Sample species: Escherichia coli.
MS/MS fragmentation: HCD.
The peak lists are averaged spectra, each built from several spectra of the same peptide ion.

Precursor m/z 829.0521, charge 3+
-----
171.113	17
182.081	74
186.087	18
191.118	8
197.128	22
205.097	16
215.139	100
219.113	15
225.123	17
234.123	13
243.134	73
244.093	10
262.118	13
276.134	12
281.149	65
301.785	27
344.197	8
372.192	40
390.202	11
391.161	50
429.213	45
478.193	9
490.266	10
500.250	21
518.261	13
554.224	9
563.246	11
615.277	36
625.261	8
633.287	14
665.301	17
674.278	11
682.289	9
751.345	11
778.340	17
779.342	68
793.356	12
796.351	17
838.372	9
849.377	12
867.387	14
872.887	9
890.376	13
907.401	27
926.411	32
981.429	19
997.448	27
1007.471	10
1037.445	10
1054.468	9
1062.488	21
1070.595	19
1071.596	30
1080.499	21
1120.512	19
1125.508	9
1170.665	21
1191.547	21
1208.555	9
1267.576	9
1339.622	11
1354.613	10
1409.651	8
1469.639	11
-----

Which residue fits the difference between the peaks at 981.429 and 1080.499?
The gap is 99.070, which matches valine (V), residue mass 99.068.

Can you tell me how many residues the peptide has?
Number of residues: 23.

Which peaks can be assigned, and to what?
171.113: internal AV
182.081: y1
186.087: internal AN
191.118: internal FA-CO
205.097: internal FG
215.139: a2
219.113: internal FA
225.123: b2-H2O
234.123: internal NF-CO
243.134: b2
244.093: internal GAD
262.118: internal NF
276.134: internal FGA
281.149: y2
372.192: b3-H2O
390.202: b3
391.161: internal FGAD
429.213: b4-H2O
490.266: a5
500.250: b5-H2O
518.261: b5
615.277: b6-H2O
633.287: b6
778.340: b7-H2O
796.351: b7
849.377: b8-H2O
867.387: b8
981.429: b9
1062.488: b10-H2O
1080.499: b10
1208.555: b11

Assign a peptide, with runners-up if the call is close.
ELFGADYANVQPHSGSQANFAVY
Match confidence: 99%

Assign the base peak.
At m/z 215.139 the ion is a2, which denotes the first 2 residues (EL), charge 1+, minus CO.